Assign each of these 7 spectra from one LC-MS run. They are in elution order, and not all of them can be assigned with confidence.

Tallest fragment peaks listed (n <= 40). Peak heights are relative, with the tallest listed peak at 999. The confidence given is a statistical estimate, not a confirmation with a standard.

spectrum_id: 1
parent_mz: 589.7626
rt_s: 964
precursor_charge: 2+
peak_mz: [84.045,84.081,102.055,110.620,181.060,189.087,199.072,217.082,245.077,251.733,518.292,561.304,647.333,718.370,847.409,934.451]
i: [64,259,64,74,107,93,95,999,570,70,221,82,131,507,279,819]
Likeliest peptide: DESEAEKEK[GG], 50% or DESEAEK[GG]EK, 50%
Localization is not certain.
Protein: Protein RCC2 (Rcc2, Q8BK67)
Residues: 500-508
Species: Mus musculus
Peak annotations (top candidate): 84.045: Imm-E-H2O, 84.081: Imm-K-NH3, 102.055: Imm-E, 217.082: a2, 245.077: b2, 518.292: y3, 647.333: y4, 718.370: y5, 847.409: y6, 934.451: y7

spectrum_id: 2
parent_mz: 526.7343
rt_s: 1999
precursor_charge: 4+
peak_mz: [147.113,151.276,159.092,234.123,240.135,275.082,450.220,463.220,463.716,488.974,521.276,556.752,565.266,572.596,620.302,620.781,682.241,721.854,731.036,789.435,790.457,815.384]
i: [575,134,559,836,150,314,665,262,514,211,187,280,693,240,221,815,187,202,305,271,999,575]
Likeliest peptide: NC[Carbamidomethyl]NSEK[GG]QWQDHISSEK, 90%
Precursor error: +0.2 ppm
Protein: C3H1-type domain-containing protein (Zc3h7a, Q3UBH9)
Residues: 864-879
Species: Mus musculus
Order not shown by the fragments: N1-C2, S4-Q7, W8-Q9, H11-I12, S13-E15
Peak annotations: 147.113: y1, 159.092: Imm-W, 234.123: y6 3+, 275.082: b2, 450.220: y4, 463.220: y8-H2O 2+, 463.716: y8-NH3 2+, 556.752: y9-NH3 2+, 565.266: y9 2+, 572.596: y13 3+, 620.302: y10-H2O 2+, 620.781: y10-NH3 2+, 815.384: y7

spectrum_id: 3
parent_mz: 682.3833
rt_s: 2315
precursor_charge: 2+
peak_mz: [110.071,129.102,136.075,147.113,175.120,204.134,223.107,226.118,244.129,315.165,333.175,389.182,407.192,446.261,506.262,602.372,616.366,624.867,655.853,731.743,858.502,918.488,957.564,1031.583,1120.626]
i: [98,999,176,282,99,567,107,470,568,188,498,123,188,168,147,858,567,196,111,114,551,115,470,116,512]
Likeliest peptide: DKYVK[GG]GLIEGK, 99%
Precursor error: +1.0 ppm
Protein: Extended synaptotagmin-1 (Esyt1, Q3U7R1)
Residues: 335-345
Species: Mus musculus
Order not shown by the fragments: G6-L7
Peak annotations: 129.102: y1-H2O, 136.075: Imm-Y, 147.113: y1, 204.134: y2, 226.118: b2-H2O, 244.129: b2, 315.165: y3-H2O, 333.175: y3, 389.182: b3-H2O, 407.192: b3, 446.261: y4, 506.262: b4, 616.366: y6, 624.867: y10 2+, 858.502: y7, 957.564: y8, 1031.583: b8, 1120.626: y9

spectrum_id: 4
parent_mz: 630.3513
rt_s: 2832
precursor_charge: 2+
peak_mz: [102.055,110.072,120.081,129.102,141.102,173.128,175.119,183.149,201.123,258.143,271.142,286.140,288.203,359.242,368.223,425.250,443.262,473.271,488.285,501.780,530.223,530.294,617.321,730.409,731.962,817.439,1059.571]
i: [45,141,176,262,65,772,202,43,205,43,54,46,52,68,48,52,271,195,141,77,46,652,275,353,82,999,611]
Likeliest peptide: TVK[GG]SLEEALR, 99%
Precursor error: -0.1 ppm
Protein: Prostaglandin reductase 1 (Ptgr1, Q91YR9)
Residues: 195-204
Species: Mus musculus
Order not shown by the fragments: T1-V2
Peak annotations: 102.055: Imm-E, 173.128: a2, 175.119: y1, 201.123: b2, 288.203: y2, 359.242: y3, 425.250: b3-H2O, 443.262: b3, 488.285: y4, 530.294: b4, 617.321: y5, 730.409: y6, 817.439: y7, 1059.571: y8

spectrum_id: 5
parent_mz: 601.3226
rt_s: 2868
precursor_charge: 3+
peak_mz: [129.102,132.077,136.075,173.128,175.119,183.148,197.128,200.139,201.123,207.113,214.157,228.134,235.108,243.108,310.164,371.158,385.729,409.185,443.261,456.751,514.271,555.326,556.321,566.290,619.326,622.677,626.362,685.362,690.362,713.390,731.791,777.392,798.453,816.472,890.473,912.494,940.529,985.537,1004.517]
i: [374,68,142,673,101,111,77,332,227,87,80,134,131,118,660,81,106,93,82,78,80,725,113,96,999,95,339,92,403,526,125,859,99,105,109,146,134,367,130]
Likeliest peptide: SLK[GG]QNINLSAPIM[Oxidation]SR, 99%
Precursor error: -3.1 ppm
Protein: DNA replication licensing factor MCM6 (Mcm6, P97311)
Residues: 515-529
Species: Mus musculus
Order not shown by the fragments: S1-L2, Q4-N5, P11-I12, M13-S14
Peak annotations: 173.128: a2, 175.119: y1, 200.139: int NI-CO, 201.123: b2, 228.134: int NI, 243.108: int QN, 310.164: y5 2+, 409.185: y3, 443.261: b3, 456.751: b7 2+, 555.326: y5-CH4SO, 619.326: y5, 626.362: y6-CH4SO, 685.362: b5, 690.362: y6, 713.390: y7-CH4SO, 777.392: y7, 798.453: b6, 890.473: y8, 912.494: b7, 1004.517: y9

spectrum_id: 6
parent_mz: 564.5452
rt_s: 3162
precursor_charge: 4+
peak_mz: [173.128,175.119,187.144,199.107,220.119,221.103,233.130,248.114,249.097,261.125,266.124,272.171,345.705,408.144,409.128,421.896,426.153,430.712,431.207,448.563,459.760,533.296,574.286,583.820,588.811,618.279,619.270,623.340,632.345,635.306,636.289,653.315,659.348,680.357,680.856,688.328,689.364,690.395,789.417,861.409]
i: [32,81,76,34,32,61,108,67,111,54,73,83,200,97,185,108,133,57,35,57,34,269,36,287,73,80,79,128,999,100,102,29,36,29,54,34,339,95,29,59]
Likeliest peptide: QHC[Carbamidomethyl]PLK[GG]NPTFLDYVRPR, 99%
Precursor error: +3.9 ppm
Protein: Sterol O-acyltransferase 1 (Soat1, Q61263)
Residues: 516-532
Species: Mus musculus
Order not shown by the fragments: Q1-H2, P4-L5, L11-D12, Y13-R15
Peak annotations: 175.119: y1, 199.107: int PT, 248.114: b2-H2O, 249.097: b2-NH3, 266.124: b2, 272.171: y2, 345.705: y5 2+, 408.144: b3-H2O, 409.128: b3-NH3, 421.896: y10 3+, 426.153: b3, 430.712: b6-H2O 2+, 431.207: b6-NH3 2+, 459.760: y7 2+, 533.296: y8 2+, 574.286: int PTFLD, 583.820: y9 2+, 618.279: b5-H2O, 619.270: b5-NH3, 623.340: y10-H2O 2+, 632.345: y10 2+, 636.289: b5, 680.357: y11-H2O 2+, 680.856: y11-NH3 2+, 689.364: y11 2+, 690.395: y5, 861.409: b6-NH3

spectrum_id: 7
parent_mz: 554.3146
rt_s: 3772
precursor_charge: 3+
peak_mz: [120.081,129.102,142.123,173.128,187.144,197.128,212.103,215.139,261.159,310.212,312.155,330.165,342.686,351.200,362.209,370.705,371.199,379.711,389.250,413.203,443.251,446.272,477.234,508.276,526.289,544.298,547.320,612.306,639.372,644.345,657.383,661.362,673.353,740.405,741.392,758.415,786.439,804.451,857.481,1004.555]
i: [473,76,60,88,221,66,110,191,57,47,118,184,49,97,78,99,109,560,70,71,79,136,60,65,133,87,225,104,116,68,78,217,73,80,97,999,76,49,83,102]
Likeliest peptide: LTLDTIFVPNTGK[GG]K, 99%
Precursor error: +1.4 ppm
Protein: Non-selective voltage-gated ion channel VDAC3 (Vdac3, Q60931)
Residues: 97-110
Species: Mus musculus
Order not shown by the fragments: L1-T2, L3-D4, K13-K14
Peak annotations: 120.081: Imm-F, 129.102: y1-H2O, 187.144: a2, 197.128: b2-H2O, 212.103: int PN, 215.139: b2, 261.159: int IF, 310.212: b3-H2O, 312.155: int TLD-H2O, 330.165: int TLD, 362.209: int TIF, 370.705: y6-H2O 2+, 371.199: y6-NH3 2+, 379.711: y6 2+, 389.250: y2, 443.251: b4, 446.272: y3, 477.234: int DTIF, 526.289: b5-H2O, 544.298: b5, 547.320: y4, 612.306: int PNTGK[GG], 639.372: b6-H2O, 657.383: b6, 661.362: y5, 740.405: y6-H2O, 741.392: y6-NH3, 758.415: y6, 786.439: b7-H2O, 804.451: b7, 857.481: y7, 1004.555: y8

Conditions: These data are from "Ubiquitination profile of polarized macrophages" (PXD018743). Sample origin: Mus musculus. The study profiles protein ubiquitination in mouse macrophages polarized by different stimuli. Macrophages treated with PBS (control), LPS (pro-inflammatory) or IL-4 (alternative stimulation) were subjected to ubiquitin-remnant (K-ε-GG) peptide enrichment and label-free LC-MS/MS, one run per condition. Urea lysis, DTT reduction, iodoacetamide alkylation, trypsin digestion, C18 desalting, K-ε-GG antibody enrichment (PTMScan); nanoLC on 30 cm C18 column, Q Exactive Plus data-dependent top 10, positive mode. Cleaved with trypsin. Which fragmentation method? HCD.